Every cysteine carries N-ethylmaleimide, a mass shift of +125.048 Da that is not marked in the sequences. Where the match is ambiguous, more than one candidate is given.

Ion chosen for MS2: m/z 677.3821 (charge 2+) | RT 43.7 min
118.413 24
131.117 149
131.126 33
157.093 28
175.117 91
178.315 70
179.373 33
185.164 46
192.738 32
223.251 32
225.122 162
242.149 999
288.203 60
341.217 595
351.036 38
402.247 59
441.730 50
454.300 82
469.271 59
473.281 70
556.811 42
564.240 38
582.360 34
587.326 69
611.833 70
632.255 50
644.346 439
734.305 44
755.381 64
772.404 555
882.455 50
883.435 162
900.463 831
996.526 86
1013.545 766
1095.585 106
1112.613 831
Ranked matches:
1) LQVLQQGNANLR	0.99
Precursor mass error: -2.1 ppm; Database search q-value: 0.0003
Fragment assignments:
175.12,y1
225.12,b2-NH3
242.15,b2
288.20,y2
341.22,b3
402.25,y3
454.30,b4
473.28,y4
556.81,y10(2+)
582.36,b5
587.33,y5
644.35,y6
755.38,y7-NH3
772.40,y7
883.44,y8-NH3
900.46,y8
996.53,y9-NH3
1013.55,y9
1095.59,y10-NH3
1112.61,y10

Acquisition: The study's record names Yarrowia lipolytica and Rhodotorula toruloides. Recorded for this sample: strain: IFO0880; material: cells; method: label-free data-dependent acquisition, Orbitrap Fusion Lumos. Digestion was done with trypsin. Fragmentation by HCD.